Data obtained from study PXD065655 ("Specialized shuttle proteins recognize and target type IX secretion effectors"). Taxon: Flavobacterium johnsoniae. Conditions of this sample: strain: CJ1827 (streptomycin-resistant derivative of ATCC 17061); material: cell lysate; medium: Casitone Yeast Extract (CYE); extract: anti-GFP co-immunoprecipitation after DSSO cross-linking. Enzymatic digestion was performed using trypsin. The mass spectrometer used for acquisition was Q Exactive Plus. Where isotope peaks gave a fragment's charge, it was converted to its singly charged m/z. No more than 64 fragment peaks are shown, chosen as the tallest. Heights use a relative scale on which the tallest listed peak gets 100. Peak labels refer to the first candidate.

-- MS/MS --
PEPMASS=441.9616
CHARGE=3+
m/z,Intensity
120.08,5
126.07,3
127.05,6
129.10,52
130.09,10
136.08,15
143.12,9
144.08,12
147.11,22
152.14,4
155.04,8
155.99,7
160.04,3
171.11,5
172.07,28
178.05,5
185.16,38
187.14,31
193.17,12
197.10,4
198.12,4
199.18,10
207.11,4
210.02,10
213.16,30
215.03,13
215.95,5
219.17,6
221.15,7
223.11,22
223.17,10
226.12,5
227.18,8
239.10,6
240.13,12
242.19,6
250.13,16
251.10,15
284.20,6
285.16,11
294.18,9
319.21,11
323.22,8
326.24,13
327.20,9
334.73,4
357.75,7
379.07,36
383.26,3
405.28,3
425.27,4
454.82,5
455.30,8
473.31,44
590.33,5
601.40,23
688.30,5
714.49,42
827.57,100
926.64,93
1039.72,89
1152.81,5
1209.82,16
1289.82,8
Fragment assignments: 147.11 [y(1)], 473.31 [y(4)], 601.40 [y(5)], 714.49 [y(6)], 357.75 [y(6)^2], 827.57 [y(7)], 926.64 [y(8)], 1039.72 [y(9)], 1152.81 [y(10)], 1209.82 [y(11)], 172.07 [b(2)], 285.16 [b(3)], 129.10 [y(1)-18], 130.09 [y(1)-17], 455.30 [y(4)-18], 405.28 [y(7)-18^2], 454.82 [y(8)-18^2], 155.04 [b(2)-17], 144.08 [a(2)], 143.12 [internal GI-28], 171.11 [internal GI], 185.16 [internal IV-28], 199.18 [internal II-28], 213.16 [internal IV], 227.18 [internal II], 242.19 [internal IK], 284.20 [internal GII], 326.24 [internal IIV], 327.20 [internal KPT], 383.26 [internal GIIV]
Putative peptide: NGIIVIIKPTKK (prob. 0.99)
Modified residues: none; Monoisotopic mass: 1322.8650 Da; Intensity explained: 69%; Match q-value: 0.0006; Measured neutral mass: 1322.863 Da; Residues whose order the peaks leave open: P9-K11